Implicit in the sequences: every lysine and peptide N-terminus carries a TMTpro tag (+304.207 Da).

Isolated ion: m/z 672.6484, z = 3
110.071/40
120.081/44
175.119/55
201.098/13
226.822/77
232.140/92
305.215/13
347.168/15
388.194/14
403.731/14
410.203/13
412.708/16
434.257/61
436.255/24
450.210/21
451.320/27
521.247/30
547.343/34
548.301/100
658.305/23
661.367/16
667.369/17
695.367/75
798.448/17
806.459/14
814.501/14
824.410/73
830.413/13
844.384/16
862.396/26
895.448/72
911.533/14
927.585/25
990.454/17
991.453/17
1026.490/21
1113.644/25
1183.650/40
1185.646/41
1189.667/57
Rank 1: ENFEAMQGFHAGW[+31.9898]R
How sure: probable, 90%
Elemental formula: C83[13C]7H127N23[15N]2O26S
Monoisotopic mass: 2014.9280 Da
Mass error: -2.3 ppm
Bond coverage: 11 of 13
Peak identities: [(175.119, "y1"), (450.210, "y3"), (521.247, "y4"), (658.305, "y5"), (862.396, "y7"), (990.454, "y8"), (434.257, "b1"), (548.301, "b2"), (695.367, "b3"), (824.410, "b4"), (895.448, "b5"), (1026.490, "b6"), (667.369, "a3"), (110.071, "immonium H"), (120.081, "immonium F"), (305.215, "cleaved tag"), (991.453, "y8 M+1")]

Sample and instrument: Protease used: trypsin. Mass spectrometer used: Orbitrap Fusion Lumos.